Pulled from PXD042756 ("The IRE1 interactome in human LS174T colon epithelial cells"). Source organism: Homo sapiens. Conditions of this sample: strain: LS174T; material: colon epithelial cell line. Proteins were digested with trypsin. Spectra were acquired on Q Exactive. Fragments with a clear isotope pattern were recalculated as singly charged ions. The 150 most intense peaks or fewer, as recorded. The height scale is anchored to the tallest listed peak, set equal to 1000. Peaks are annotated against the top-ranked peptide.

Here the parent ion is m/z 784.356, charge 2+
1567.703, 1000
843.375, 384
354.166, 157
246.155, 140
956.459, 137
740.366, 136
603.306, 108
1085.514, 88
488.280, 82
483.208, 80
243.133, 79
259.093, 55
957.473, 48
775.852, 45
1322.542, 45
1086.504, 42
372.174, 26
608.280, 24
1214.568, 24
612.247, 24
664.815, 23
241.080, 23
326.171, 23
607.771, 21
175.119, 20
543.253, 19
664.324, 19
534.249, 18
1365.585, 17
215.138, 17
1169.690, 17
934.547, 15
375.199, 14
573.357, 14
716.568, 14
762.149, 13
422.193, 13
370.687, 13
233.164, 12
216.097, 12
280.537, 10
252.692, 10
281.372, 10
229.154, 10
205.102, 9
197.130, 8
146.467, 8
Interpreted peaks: 175.12 y1, 215.14 internal-EL-CO, 241.08 b2, 243.13 internal-EL, 246.16 y2, 259.09 internal-EE, 326.17 a3, 354.17 b3, 370.69 y6++, 372.17 internal-ELE, 375.20 y3, 422.19 y7++, 483.21 b4, 488.28 y4, 534.25 y9-H2O++, 543.25 y9++, 603.31 y5, 607.77 y10++, 612.25 b5, 664.32 y11++, 740.37 y6, 775.85 p-NH3++, 843.38 y7, 956.46 y8, 1085.51 y9, 1322.54 b11, 1567.70 p
Best hit: [Gln->pyro-Glu]-QELEEICHDLEAR (prob. 99%)
Modified residues: cyclisation to pyroglutamate on the N-terminus | Chemical formula: C65H102N18O25S | Intensity explained: 89% | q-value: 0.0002 | Neutral mass: 1566.697 Da | Residues whose order the peaks leave open: Q1-E2